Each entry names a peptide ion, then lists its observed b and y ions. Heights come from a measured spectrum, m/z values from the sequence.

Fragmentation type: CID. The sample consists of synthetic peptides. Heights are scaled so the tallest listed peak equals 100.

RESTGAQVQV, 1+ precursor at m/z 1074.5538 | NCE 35
345.213 2 <y3>; 373.183 8 <b3>; 473.272 3 <y4>; 474.231 3 <b4>; 531.252 8 <b5>; 544.309 6 <y5>
601.330 1 <y6>; 602.289 21 <b6>; 702.378 19 <y7>; 730.348 19 <b7>; 789.410 3 <y8>; 829.416 38 <b8>
918.453 4 <y9>; 957.475 100 <b9>

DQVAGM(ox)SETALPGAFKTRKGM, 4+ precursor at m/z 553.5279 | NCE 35
164.430 1 <y4^3+>; 168.091 1 <y3^2+>; 198.113 1 <y5^3+>; 207.080 1 <y2>; 244.093 31 <b2>; 246.142 1 <y4^2+>
296.665 1 <y5^2+>; 313.513 1 <y8^3+>; 332.520 1 <y9^3+>; 335.175 1 <y3>; 343.161 17 <b3>; 360.713 1 <y6^2+>
364.871 6 <y10^3+>; 402.566 2 <y11^3+>; 414.198 8 <b4>; 426.245 2 <y12^3+>; 434.247 1 <y7^2+>; 459.927 28 <y13^3+>
469.766 3 <y8^2+>; 471.220 3 <b5>; 491.276 2 <y4>; 498.276 3 <y9^2+>; 531.952 4 <y15^3+>; 546.803 4 <y10^2+>
592.324 2 <y5>; 603.345 20 <y11^2+>; 618.255 99 <b6>; 623.650 30 <y18^3+>; 638.863 22 <y12^2+>; 669.011 2 <b19^3+>
688.018 5 <b20^3+>; 689.387 100 <y13^2+>; 699.359 5 <y20^3+>; 705.287 4 <b7>; 720.419 2 <y6>; 753.909 3 <y14^2+>
797.424 11 <y15^2+>; 810.390 1 <b16^2+>; 834.330 3 <b8>; 867.487 1 <y7>; 899.453 1 <y17^2+>; 935.378 1 <b9>
938.524 1 <y8>; 938.965 1 <b18^2+>; 984.506 1 <y19^2+>; 995.545 1 <y9>; 1006.415 4 <b10>; 1031.523 1 <b20^2+>
1048.535 1 <y20^2+>; 1092.598 1 <y10>; 1119.499 1 <b11>

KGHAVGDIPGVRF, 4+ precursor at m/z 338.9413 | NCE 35
132.078 1 <b4^3+>; 162.095 1 <b3^2+>; 165.101 1 <b5^3+>; 166.086 1 <y1>; 184.108 1 <b6^3+>; 186.124 1 <b2>
211.132 1 <y3^2+>; 247.148 1 <b5^2+>; 260.145 1 <b8^3+>; 275.658 1 <b6^2+>; 288.169 75 <y5^2+>; 292.496 6 <b9^3+>
311.503 6 <b10^3+>; 322.187 5 <y2>; 323.183 2 <b3>; 333.172 7 <b7^2+>; 344.526 1 <b11^3+>; 344.711 1 <y6^2+>
389.714 100 <b8^2+>; 389.880 100 <y11^3+>; 394.220 1 <b4>; 396.560 4 <b12^3+>; 402.224 1 <y7^2+>; 421.256 6 <y3>
430.735 1 <y8^2+>; 438.240 1 <b9^2+>; 466.751 5 <b10^2+>; 478.277 33 <y4>; 480.269 1 <y9^2+>; 493.288 1 <b5>
515.788 1 <y10^2+>; 516.285 1 <b11^2+>; 550.310 1 <b6>; 575.330 7 <y5>; 594.336 1 <b12^2+>; 665.337 5 <b7>
778.421 1 <b8>

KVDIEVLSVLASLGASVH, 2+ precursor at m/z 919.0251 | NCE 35
342.177 5 <y3>; 343.198 5 <b3>; 413.214 12 <y4>; 456.282 5 <b4>; 470.236 14 <y5>; 477.274 2 <y10^2+>
492.292 2 <b9^2+>; 577.332 9 <y12^2+>; 583.320 6 <y6>; 584.353 4 <b11^2+>; 585.324 16 <b5>; 670.352 25 <y7>
684.393 26 <b6>; 684.411 26 <b13^2+>; 691.388 22 <y14^2+>; 712.922 12 <b14^2+>; 741.389 37 <y8>; 748.440 10 <b15^2+>
791.956 11 <b16^2+>; 797.477 31 <b7>; 805.443 43 <y16^2+>; 841.490 12 <b17^2+>; 854.473 100 <y9>; 884.509 43 <b8>
953.541 36 <y10>; 983.577 45 <b9>; 1040.573 54 <y11>; 1096.661 27 <b10>; 1153.658 25 <y12>; 1167.698 23 <b11>
1252.726 7 <y13>; 1254.730 8 <b12>; 1367.814 1 <b13>; 1381.769 8 <y14>; 1424.836 3 <b14>; 1494.853 11 <y15>
1495.873 10 <b15>; 1582.905 1 <b16>; 1609.880 2 <y16>; 1681.974 39 <b17>; 1708.948 1 <y17>

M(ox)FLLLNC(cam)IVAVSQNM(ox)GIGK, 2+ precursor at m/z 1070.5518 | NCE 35
317.218 1 <y3>; 374.240 3 <y4>; 408.195 6 <b3>; 510.761 1 <y10^2+>; 521.275 5 <y5>; 521.279 5 <b4>
560.295 2 <y11^2+>; 634.363 7 <b5>; 635.318 10 <y6>; 696.852 3 <y13^2+>; 748.406 5 <b6>; 753.874 3 <y14^2+>
763.377 9 <y7>; 810.416 4 <y15^2+>; 850.409 100 <y8>; 866.958 3 <y16^2+>; 908.437 6 <b7>; 923.500 5 <y17^2+>
949.477 26 <y9>; 1020.514 57 <y10>; 1021.521 35 <b8>; 1119.583 21 <y11>; 1120.589 26 <b9>; 1191.626 13 <b10>
1232.667 11 <y12>; 1290.695 35 <b11>; 1377.727 11 <b12>; 1392.697 10 <y13>; 1505.786 3 <b13>; 1506.740 20 <y14>
1619.824 13 <y15>; 1619.828 13 <b14>; 1732.908 5 <y16>; 1766.864 3 <b15>; 1823.885 1 <b16>; 1845.993 1 <y17>
1936.969 6 <b17>; 1993.991 2 <b18>